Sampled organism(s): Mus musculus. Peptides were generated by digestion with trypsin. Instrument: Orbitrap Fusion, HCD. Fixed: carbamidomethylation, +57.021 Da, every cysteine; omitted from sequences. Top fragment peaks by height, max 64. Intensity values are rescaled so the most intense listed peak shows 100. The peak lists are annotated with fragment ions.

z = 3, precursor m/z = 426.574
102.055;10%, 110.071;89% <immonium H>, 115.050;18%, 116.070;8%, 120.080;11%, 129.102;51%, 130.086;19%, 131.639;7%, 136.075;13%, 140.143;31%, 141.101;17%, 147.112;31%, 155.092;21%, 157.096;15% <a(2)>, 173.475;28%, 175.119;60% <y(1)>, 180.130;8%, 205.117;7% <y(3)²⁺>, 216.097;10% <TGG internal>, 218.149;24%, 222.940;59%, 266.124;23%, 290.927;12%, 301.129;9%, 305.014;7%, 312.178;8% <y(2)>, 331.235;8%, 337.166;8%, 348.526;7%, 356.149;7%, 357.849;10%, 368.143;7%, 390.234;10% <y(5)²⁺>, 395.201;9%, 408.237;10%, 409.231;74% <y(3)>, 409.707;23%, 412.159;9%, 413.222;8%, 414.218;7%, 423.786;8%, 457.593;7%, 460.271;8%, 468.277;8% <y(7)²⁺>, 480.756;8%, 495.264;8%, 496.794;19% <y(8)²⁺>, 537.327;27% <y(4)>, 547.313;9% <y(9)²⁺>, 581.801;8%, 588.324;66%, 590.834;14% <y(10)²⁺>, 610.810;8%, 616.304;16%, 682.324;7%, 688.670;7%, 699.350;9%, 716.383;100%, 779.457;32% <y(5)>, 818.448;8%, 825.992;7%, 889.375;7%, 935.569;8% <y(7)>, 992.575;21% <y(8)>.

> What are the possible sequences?
PSTGGVK[+114.0429]KPHR
ID confidence: confident, 98%
Other candidates: n/a

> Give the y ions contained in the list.
y1, y2, y3, y4, y5, y7, y8, y9 and y10.

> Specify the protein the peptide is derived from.
Histone H3.3 (H3-3a, P84244), residues 31 to 41; the same sequence is also encoded elsewhere (other genes: 2).

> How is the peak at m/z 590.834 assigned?
The annotation at m/z 590.834 is y(10)²⁺, which stands for the last 10 residues (STGGVKKPHR), charge 2+.

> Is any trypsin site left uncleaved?
Missed sites: 0.